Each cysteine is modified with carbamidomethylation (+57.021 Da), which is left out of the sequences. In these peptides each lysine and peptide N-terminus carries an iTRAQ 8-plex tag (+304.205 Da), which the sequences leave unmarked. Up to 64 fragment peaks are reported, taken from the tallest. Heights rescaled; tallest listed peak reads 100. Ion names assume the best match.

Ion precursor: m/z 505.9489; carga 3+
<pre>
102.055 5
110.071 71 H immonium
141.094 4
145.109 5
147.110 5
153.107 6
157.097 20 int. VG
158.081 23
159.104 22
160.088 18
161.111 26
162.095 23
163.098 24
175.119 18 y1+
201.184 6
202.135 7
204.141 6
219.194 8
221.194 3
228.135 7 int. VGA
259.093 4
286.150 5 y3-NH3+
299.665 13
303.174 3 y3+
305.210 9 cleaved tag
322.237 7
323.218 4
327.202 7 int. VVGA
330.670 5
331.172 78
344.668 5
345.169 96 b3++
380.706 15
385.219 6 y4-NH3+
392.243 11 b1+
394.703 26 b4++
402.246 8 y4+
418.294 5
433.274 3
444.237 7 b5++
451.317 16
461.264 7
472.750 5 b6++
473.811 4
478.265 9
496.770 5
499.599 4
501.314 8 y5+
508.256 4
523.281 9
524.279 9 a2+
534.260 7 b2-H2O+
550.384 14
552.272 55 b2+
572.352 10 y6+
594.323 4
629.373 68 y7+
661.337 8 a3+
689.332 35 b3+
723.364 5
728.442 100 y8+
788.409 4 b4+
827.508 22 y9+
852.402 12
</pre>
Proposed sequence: SCHVVGAVVGAR
Confidence in the match: almost certain
Mods: only the fixed ones
Chemical formula: C57[13C]7H110N21[15N]O18S
Theoretical neutral mass: 1514.8294 Da
Precursor error: -3.0 ppm
Share of listed intensity explained: 60%
Bond coverage: 10 of 11
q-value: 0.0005
Species: Phaeodactylum tricornutum

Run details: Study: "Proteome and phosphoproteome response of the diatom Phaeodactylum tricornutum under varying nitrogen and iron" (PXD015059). The origin of the sample is Phaeodactylum tricornutum. Conditions of this sample: material: cells. The sample was digested using trypsin. These spectra were measured on LTQ Orbitrap Velos.